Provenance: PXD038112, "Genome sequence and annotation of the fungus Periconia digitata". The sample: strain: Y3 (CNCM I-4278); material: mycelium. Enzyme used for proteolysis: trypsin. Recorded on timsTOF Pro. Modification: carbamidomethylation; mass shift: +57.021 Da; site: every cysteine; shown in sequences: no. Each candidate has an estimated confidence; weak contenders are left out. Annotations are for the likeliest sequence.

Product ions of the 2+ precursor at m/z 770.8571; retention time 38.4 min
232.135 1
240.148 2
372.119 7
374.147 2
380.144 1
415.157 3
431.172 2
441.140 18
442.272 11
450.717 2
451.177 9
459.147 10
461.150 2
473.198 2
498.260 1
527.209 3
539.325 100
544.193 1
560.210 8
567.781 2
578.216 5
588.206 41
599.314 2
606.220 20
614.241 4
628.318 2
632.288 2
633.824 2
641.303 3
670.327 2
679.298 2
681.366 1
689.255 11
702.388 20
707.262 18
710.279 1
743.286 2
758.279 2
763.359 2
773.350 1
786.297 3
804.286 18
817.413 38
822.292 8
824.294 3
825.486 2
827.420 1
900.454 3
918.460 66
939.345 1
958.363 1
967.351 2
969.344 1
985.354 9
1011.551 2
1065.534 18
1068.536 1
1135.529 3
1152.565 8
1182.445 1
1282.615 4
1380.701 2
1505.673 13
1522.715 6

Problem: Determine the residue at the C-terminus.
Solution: Arginine, i.e. R.

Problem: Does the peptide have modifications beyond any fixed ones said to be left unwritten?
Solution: None to report.

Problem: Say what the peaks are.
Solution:
int. TDY	380.144
y(4)	442.272
int. SFTD	451.177
int. DYPP	473.198
int. FTDY	527.209
y(5)	539.325
y(10)-H2O++	567.781
y(11)++	641.303
y(6)	702.388
y(7)	817.413
y(8)-H2O	900.454
y(8)	918.460
y(9)	1065.534
y(10)-NH3	1135.529
y(10)	1152.565

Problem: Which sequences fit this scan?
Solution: CVESFTDYPPLGR [0.99]